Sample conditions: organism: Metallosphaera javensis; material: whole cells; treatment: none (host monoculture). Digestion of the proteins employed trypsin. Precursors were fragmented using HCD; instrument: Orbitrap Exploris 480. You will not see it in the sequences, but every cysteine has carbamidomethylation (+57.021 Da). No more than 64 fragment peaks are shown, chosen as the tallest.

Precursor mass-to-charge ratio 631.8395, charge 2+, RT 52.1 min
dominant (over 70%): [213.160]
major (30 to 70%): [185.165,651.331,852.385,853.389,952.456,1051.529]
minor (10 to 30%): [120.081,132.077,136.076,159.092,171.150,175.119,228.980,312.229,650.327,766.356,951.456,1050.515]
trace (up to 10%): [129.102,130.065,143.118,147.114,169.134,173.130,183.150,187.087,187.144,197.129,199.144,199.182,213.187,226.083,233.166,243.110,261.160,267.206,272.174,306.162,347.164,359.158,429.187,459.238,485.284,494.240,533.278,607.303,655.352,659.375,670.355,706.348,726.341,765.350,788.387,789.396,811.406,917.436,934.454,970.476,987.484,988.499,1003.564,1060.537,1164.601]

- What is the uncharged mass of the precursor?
  1261.664 Da, where the mass equals 2 times (m/z − 1.00728).

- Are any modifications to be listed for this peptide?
  Modified: yes (deamidation on N6).

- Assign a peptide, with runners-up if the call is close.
  VLVVSN[+0.9840]GVFGDR
Assignment confidence: secure

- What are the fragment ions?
  imm. F 120.08, internal VV-CO 171.15, y1 175.12, a2 185.17, internal VV 199.14, b2 213.16, b3 312.23, y3 347.16, internal VSN[+0.9840]G 359.16, y4 494.24, y6 650.33, y7 765.35, y8 852.39, y9 951.46, y10 1050.52

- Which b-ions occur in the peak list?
  b2 and b3.

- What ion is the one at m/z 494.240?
  You are looking at y4 at m/z 494.240, which corresponds to the last 4 residues (FGDR), charge 1+.